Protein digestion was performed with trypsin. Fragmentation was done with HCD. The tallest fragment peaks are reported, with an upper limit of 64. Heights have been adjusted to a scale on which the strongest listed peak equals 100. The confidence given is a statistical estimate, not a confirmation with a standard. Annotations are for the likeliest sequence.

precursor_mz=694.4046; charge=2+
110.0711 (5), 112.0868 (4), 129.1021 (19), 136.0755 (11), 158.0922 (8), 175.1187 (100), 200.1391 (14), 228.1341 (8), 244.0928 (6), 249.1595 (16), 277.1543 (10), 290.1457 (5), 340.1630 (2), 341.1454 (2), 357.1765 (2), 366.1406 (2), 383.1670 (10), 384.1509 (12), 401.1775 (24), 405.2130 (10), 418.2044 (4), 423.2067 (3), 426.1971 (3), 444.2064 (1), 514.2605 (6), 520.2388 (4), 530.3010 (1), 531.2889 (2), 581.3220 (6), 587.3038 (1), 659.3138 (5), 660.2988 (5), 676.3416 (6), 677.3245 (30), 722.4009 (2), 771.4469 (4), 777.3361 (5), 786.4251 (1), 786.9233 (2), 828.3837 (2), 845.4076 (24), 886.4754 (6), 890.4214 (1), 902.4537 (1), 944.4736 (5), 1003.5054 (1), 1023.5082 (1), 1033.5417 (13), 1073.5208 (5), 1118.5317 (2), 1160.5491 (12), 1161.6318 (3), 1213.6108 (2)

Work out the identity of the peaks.
175.1187 -> y1 +R; 530.3010 -> y4 +NIQ; 771.4469 -> y6 +QL; 886.4754 -> y7 +D; 1033.5417 -> y8 +F; 1161.6318 -> y9 +K; 581.3220 -> y9 2+; 158.0922 -> y1-NH3; 357.1765 -> int DQL; 112.0868 -> imm R-NH3

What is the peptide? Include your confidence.
LLKFDQLNIQR
Confidence: 99%

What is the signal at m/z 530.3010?
m/z 530.3010 = y4; the last 4 residues (NIQR), charge 1+.